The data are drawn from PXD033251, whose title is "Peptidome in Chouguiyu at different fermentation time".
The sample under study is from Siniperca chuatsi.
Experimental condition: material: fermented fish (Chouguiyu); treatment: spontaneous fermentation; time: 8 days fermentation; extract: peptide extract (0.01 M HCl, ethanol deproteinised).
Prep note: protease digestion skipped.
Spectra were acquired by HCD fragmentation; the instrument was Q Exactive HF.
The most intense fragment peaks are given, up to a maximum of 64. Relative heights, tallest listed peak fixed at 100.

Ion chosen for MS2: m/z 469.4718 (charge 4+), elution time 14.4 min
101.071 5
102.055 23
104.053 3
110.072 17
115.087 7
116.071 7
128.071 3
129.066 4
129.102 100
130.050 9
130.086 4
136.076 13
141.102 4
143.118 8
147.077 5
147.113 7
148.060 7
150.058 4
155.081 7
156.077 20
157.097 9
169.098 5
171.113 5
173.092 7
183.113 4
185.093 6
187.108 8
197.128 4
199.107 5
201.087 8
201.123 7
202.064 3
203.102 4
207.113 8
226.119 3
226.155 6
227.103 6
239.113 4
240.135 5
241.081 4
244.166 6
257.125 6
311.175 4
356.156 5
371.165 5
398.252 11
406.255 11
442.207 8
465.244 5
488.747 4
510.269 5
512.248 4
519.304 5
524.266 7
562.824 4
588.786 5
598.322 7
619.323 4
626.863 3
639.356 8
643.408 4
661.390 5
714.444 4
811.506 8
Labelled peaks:
- imm Q, 101.071
- imm E, 102.055
- imm H, 110.072
- y2++, 129.066
- imm Y, 136.076
- y1, 156.077
- a2, 207.113
- y2-H2O, 239.113
- b6+++, 240.135
- y2, 257.125
- y3, 371.165
- y4, 442.207
- b8++, 488.747
- b4, 519.304
- b9++, 524.266
- b10++, 588.786
Sequence: AYKRQAEEAEEQANTH
Confidence in the match: confident
Molecular formula: C77H119N25O30
Explained intensity: 27%
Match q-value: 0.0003
Residues the ladder does not order: A1-R4, Q5-A6, E11-Q12